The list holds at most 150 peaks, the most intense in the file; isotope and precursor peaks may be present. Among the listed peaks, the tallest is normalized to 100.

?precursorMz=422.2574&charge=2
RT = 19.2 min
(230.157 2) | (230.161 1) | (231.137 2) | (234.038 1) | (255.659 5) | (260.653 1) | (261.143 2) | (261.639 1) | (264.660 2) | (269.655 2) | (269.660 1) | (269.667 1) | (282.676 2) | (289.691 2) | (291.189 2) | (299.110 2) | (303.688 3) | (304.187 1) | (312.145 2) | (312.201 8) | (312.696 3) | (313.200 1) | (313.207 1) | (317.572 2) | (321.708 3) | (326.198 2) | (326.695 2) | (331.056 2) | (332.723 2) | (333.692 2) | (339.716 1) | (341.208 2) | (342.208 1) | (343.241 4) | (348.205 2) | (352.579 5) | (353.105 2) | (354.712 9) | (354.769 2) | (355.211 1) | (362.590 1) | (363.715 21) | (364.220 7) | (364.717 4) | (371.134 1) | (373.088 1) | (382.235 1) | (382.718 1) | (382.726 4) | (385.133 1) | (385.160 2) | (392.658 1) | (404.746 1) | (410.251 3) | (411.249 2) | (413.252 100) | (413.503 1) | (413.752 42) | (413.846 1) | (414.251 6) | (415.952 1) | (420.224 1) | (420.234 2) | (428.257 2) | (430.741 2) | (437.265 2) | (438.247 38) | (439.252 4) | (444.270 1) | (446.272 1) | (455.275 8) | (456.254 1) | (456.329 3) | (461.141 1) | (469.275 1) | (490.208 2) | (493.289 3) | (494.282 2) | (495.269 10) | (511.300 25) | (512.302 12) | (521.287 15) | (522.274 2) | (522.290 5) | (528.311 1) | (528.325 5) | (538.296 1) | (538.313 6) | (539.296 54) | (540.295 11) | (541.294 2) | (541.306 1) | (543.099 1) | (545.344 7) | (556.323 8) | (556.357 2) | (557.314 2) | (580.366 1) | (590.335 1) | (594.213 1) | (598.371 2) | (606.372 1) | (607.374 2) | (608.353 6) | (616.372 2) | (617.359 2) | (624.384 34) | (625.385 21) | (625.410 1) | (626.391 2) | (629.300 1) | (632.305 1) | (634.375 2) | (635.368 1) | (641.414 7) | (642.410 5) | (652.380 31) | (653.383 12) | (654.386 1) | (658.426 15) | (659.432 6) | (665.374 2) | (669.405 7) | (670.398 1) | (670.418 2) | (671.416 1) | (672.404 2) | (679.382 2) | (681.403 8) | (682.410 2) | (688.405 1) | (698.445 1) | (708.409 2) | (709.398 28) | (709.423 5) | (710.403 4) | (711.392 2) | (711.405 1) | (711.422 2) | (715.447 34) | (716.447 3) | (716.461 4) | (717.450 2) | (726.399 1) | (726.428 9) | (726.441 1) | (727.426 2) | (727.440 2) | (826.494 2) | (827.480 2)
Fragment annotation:
545.344: y5
658.426: y6
715.447: y7
455.275: b4
556.323: b5
669.405: b6
726.428: b7
363.715: b7^2+
528.311: y5-NH3
264.660: y5-NH3^2+
437.265: b4-H2O
438.247: b4-NH3
538.313: b5-H2O
539.296: b5-NH3
269.660: b5-H2O^2+
652.380: b6-NH3
326.198: b6-H2O^2+
326.695: b6-NH3^2+
708.409: b7-H2O
709.398: b7-NH3
354.712: b7-H2O^2+
528.325: a5
641.414: a6
413.252: parent-H2O^2+
355.211: b7-H2O^2+ 13C
364.220: b7^2+ 13C
413.752: parent-H2O^2+ 13C
414.251: parent-H2O^2+ 13C2
439.252: b4-NH3 13C
540.295: b5-NH3 13C
541.294: b5-NH3 13C2
653.383: b6-NH3 13C
654.386: b6-NH3 13C2
659.432: y6 13C
710.403: b7-NH3 13C
711.405: b7-NH3 13C2
716.447: y7 13C
717.450: y7 13C2
727.426: b7 13C
Possible sequences:
#1 QGLRTIGV	0.99
Molecular formula: C36H66N12O11
Bonds covered: 7 of 7
Order not shown by the fragments: none

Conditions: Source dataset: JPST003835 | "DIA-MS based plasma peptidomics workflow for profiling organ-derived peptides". Material from Mus musculus was analysed. Experimental condition: material: plasma; extract: endogenous peptide extract. Enzyme: none (no digestion step). Instrument = timsTOF HT.